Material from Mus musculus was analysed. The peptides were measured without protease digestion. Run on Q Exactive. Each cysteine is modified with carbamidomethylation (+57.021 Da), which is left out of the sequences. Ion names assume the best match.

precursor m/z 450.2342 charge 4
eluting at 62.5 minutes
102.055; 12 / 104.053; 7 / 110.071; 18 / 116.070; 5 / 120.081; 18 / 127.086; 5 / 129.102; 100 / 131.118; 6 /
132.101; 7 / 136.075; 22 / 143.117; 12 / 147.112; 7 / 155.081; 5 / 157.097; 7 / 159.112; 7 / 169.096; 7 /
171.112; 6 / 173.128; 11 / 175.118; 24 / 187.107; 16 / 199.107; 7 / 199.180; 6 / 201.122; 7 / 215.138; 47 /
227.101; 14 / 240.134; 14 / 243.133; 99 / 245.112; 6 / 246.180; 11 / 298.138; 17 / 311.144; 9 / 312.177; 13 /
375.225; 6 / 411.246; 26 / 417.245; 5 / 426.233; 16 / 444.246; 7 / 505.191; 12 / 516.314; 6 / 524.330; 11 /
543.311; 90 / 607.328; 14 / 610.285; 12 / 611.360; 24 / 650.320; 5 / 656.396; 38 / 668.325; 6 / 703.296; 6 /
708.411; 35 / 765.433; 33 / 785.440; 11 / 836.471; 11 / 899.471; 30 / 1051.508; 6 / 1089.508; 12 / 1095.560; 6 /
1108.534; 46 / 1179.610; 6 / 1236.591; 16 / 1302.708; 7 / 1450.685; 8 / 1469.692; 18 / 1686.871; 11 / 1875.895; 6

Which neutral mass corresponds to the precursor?
Evaluating 4 × (m/z − 1.00728) gives 1796.908 Da.

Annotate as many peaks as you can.
ion	m/z
y1	175.118
y2	312.177
y3	411.246
y4	524.330
y5	611.360
y6	708.411
y7	765.433
y8	836.471
y13	1469.692
b2	201.122
a2	173.128
internal PEYD	505.191
imm(E)	102.055
imm(H)	110.071
imm(Y)	136.075

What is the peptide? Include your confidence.
  ISKPEYDEAGPSIVHR (99%)

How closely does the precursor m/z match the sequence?
The theoretical value, m/z 450.2337, yields a relative error of +1.1 ppm.

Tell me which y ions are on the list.
y1, y2, y3, y4, y5, y6, y7, y8 and y13.